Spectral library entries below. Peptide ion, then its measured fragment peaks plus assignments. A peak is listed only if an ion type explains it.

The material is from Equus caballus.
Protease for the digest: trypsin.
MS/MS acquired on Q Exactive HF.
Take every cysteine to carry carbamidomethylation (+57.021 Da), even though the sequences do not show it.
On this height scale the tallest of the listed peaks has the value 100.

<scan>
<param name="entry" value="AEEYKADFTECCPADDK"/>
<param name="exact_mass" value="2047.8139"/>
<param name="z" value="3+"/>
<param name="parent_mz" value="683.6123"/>
<masses>130.087 133.043 136.076 147.113 169.097 173.092 183.077 201.087 231.098 244.129 245.115 262.140 284.124 290.081 292.166 315.166 321.069 329.128 330.130 377.167 399.151 444.155 448.205 493.195 527.247 545.258 687.279 688.260 705.287 807.348 865.318 954.424 994.359 1166.506</masses>
<heights>20 37 13 20 4 80 4 59 4 4 3 41 28 4 12 5 7 4 17 18 28 4 6 4 12 100 4 5 19 13 22 6 6 6</heights>
<assignment>"y1-NH3" "imm C(cam)" "imm Y" "y1" "int. PA" "a2" "b2-H2O" "b2" "int. TE" "y2-H2O" "y2-NH3" "y2" "int. PAD" "int. EC" "int. YK" "int. KAD" "int. CC" "int. CPA" "b3" "y3" "int. PADD" "int. CPAD" "y4" "b4" "y5-H2O" "y5" "y6-H2O" "y6-NH3" "y6" "b7" "y7" "b8" "y8" "b10-H2O"</assignment>
</scan>
How sure: 99%